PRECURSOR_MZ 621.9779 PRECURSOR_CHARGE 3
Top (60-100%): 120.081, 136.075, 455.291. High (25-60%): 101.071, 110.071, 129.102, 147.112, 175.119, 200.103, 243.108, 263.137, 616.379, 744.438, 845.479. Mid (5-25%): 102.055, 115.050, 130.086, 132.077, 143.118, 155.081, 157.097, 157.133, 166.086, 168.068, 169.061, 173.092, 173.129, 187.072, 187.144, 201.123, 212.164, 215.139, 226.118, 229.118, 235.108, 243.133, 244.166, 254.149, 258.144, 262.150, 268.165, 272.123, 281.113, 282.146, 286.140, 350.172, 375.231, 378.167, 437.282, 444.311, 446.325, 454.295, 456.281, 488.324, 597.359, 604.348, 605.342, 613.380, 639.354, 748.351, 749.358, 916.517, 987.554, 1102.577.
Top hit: (carb)-AQFGSDLDAATQQLLSR
Assignment confidence: almost certain
Modified residues: carbamylation on the N-terminus; Chemical formula: C78H126N24O29; Mass error: -0.2 ppm; Explained intensity: 36%; From protein: ATP synthase F(1) complex subunit alpha, mitochondrial (ATP5F1A, P25705); Residues the ladder does not order: F3-L7
Labelled peaks: imm Q at 101.071; b(1) at 115.050; imm F at 120.081; y(1) at 175.119; b(2) at 243.108; y(2) at 262.150; y(3) at 375.231; y(4) at 488.324; y(5) at 616.379; y(6) at 744.438; y(7) at 845.479; y(8) at 916.517; y(9) at 987.554; y(10) at 1102.577

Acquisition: Taxon: Homo sapiens. The sample: material: liver tissue; method: LC-MS/MS, Q Exactive HF. Ion dissociation was performed by HCD.